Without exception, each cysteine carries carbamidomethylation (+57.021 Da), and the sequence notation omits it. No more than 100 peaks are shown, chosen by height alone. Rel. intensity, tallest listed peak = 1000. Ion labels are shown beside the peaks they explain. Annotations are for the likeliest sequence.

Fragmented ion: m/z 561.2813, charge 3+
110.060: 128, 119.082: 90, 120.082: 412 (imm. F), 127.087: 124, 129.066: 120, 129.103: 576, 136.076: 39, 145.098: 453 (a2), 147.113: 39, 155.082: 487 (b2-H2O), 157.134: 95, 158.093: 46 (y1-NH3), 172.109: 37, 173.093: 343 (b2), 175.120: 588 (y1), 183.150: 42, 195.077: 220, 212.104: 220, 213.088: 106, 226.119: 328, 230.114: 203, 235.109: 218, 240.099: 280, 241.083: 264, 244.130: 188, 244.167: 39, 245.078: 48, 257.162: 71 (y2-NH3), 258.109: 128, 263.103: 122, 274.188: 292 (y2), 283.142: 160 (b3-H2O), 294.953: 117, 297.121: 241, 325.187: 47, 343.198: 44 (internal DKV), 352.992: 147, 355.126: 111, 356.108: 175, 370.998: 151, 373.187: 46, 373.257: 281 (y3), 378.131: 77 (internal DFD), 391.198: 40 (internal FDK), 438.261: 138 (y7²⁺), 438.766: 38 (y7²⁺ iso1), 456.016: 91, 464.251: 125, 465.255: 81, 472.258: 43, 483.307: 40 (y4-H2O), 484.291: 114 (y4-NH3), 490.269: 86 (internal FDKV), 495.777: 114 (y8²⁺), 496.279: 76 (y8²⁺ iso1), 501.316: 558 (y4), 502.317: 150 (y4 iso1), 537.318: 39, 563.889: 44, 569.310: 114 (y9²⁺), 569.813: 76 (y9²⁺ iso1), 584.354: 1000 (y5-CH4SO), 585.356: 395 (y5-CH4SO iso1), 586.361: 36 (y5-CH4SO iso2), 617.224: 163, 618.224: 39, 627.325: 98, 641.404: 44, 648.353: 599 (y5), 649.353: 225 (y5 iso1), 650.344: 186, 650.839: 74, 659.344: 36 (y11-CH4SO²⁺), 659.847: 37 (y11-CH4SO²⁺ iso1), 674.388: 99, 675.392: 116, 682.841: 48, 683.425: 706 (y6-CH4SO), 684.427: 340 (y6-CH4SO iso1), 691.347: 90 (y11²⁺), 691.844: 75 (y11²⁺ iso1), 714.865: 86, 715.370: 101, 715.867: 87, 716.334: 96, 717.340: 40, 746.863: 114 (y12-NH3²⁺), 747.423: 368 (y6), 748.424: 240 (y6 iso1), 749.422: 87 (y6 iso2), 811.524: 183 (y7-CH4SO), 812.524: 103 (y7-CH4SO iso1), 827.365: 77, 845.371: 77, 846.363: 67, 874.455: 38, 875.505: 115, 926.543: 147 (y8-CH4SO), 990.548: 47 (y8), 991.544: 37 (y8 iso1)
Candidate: ATQEDFDKVM(+15.99)QVVR (near certain, 99%)
Modifications: oxidation on M10
Elemental formula: C71H116N20O25S
Mass error: +4.7 ppm
From protein: Engulfment and cell motility protein 3 (ELMO3, Q96BJ8)
Species: Homo sapiens
Stretches of unproven order: A1-T2, E4-D5

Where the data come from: Origin (species): Homo sapiens. The protease here was trypsin. Fragmentation method: HCD.